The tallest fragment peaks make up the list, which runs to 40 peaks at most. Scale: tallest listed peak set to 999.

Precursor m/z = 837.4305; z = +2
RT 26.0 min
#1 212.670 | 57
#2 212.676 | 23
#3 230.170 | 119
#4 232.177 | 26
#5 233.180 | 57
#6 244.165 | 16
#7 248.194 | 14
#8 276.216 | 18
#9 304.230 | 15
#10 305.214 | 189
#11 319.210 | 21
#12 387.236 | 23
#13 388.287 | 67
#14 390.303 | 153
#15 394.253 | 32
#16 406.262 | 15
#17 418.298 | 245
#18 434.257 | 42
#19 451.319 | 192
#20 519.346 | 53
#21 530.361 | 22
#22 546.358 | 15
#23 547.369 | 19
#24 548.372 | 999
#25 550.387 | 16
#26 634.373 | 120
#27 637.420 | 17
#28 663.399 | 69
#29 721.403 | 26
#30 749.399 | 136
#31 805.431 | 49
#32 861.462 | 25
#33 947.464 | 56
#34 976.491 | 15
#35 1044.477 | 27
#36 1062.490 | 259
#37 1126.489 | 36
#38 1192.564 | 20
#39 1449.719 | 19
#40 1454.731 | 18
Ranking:
- (+304.21)-ITDDM(+15.99)DDPK(+304.21) [99%]
Mods: a TMTpro tag on the N-terminus, oxidation on M5 and a TMTpro tag on K9 | Mass error: -0.6 ppm | Matched intensity: 80% | Bond coverage: 7 of 8 | Protein: Protein IMPACT (Impact, Q5GFD9)
Assigned peaks:
548.372,y2
1062.490,b7-CH4SO
418.298,b1
451.319,y1
305.214,whole tag
390.303,a1
749.399,b4
634.373,b3
663.399,y3
947.464,b6-CH4SO
519.346,b2
805.431,parent-CH4SO²⁺
1126.489,b7
721.403,a4
861.462,y5-CH4SO
530.361,y2-H2O
1192.564,y8-CH4SO
976.491,y6-CH4SO

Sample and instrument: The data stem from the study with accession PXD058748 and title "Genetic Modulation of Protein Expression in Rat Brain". Derived from Rattus norvegicus. Recorded for this sample: material: whole brain. The proteins had been digested by trypsin. Data were collected with HCD fragmentation on Orbitrap Fusion.